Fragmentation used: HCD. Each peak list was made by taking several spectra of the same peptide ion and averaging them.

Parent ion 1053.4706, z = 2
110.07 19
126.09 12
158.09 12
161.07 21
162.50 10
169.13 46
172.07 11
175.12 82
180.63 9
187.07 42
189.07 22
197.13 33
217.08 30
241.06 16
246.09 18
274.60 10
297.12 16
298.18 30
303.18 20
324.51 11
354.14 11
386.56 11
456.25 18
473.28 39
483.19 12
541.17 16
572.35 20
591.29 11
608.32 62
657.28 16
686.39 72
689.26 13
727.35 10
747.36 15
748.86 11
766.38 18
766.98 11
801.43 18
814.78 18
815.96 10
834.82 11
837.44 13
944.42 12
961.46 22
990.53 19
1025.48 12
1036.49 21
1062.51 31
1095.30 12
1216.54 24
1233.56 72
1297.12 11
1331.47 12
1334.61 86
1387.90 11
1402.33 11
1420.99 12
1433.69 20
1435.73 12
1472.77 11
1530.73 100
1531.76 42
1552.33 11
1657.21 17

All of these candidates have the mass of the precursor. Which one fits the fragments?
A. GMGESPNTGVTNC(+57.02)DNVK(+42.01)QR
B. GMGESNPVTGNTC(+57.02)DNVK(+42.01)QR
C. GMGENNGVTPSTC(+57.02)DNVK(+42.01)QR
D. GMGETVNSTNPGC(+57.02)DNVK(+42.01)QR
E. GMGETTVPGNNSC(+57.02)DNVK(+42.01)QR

Answer: B (GMGESNPVTGNTC(+57.02)DNVK(+42.01)QR).

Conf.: near certain
Annotated peaks: 1530.73 y13 | 1334.61 y11 | 175.12 y1 | 686.39 y5 | 1233.56 y10 | 169.13 internal PV-28 | 187.07 internal GE | 473.28 y3 | 197.13 internal PV | 1062.51 y8 | 298.18 internal PVT | 217.08 internal ES | 1216.54 y10-17 | 189.07 b2 | 961.46 y7 | 161.07 a2 | 303.18 y2 | 1433.69 y12 | 572.35 y4 | 801.43 y6 | 246.09 b3 | 456.25 y3-17 | 944.42 y7-17 | 126.09 imm K(ac)-17 | 158.09 y1-17 | 172.07 internal GN